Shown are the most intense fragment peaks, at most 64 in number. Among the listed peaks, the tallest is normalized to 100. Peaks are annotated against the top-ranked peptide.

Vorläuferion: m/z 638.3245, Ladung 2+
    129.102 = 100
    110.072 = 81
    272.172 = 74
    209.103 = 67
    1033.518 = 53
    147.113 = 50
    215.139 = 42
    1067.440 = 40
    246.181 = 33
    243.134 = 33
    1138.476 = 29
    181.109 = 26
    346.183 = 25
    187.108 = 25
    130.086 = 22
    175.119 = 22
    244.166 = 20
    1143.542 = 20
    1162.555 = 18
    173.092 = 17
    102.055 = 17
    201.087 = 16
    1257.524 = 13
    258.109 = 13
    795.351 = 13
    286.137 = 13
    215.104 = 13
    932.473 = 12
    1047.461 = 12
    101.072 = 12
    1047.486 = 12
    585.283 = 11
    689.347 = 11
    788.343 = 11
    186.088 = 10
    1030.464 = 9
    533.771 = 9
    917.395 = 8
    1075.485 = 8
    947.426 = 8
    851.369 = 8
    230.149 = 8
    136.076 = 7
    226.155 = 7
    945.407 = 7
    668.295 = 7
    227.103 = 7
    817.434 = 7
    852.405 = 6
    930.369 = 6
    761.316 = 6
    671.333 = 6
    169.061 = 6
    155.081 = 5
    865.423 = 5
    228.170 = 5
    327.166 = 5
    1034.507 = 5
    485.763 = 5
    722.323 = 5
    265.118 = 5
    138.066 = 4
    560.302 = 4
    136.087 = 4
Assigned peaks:
- y1 +K, 147.113
- y2 +V, 246.181
- y5 +NAE, 560.302
- y6 +E, 689.347
- y7 +K, 817.434
- y8 +D, 932.473
- y9 +T, 1033.518
- y10 +E, 1162.555
- b2 +IE, 243.134
- b9, 1030.464
- y1-H2O, 129.102
- y1-NH3, 130.086
- y2-H2O, 228.170
- y6-H2O, 671.333
- a2, 215.139
- immonium E, 102.055
Interpretation: IETDKENAEVK [very strong, 99%]
Molecular formula: C53H90N14O22
Monoisotopic mass: 1274.6354 Da
Precursor mass error: -0.8 ppm
Explained intensity: 36%
Bonds covered: 8 of 10
Protein match: Kinectin (Ktn1, Q61595)
Residues: 276-286
Organism: Mus musculus
Residues the ladder does not order: N7-E9

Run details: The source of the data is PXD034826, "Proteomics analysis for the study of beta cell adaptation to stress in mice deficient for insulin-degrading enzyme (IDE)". The sample is from Mus musculus. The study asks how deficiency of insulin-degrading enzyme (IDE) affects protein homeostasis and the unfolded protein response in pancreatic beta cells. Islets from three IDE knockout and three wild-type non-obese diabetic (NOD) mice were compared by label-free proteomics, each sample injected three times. The sample: strain: NOD; material: pancreatic islets. Proteins were cut into peptides with trypsin. Tandem mass spectra were obtained on timsTOF. Multiply charged fragments may be listed at their singly charged m/z, since the data were charge-deconvoluted.